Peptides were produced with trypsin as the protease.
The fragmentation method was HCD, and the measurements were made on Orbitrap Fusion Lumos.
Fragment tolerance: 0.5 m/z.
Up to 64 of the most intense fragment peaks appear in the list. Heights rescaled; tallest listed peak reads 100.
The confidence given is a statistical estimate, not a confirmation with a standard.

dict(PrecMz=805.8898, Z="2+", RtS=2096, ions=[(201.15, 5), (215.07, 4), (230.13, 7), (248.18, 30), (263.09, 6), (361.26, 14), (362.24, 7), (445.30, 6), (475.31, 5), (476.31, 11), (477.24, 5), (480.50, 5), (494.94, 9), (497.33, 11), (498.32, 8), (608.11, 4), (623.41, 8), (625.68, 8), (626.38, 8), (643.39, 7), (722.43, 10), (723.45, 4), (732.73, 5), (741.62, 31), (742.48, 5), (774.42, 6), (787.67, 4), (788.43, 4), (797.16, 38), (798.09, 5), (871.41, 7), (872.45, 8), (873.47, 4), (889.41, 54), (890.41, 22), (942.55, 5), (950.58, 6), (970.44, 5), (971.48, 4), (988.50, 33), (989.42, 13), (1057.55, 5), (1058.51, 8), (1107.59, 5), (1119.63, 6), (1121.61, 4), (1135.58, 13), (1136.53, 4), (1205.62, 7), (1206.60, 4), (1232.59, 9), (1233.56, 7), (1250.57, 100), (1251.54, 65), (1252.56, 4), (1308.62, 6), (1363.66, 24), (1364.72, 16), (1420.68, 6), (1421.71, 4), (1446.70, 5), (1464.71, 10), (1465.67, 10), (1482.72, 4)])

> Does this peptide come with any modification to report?
None.

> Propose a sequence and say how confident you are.
#1 EVREEMDVFDLTK, probability 0.99

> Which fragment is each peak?
248.18 y2; 361.26 y3; 476.31 y4; 623.41 y5; 722.43 y6; 741.62 y12²⁺; 643.39 b5; 774.42 b6; 889.41 b7; 988.50 b8; 494.94 b8²⁺; 1135.58 b9; 1250.57 b10; 1363.66 b11; 1464.71 b12; 230.13 y2-H2O; 950.58 y8-H2O; 497.33 b4-NH3; 626.38 b5-NH3; 871.41 b7-H2O; 872.45 b7-NH3; 970.44 b8-H2O; 1232.59 b10-H2O; 1446.70 b12-H2O; 201.15 a2; 1107.59 a9; 797.16 p-H2O²⁺; 723.45 y6 iso1; 873.47 b7-NH3 iso1; 890.41 b7 iso1; 989.42 b8 iso1; 1136.53 b9 iso1; 1251.54 b10 iso1; 1465.67 b12 iso1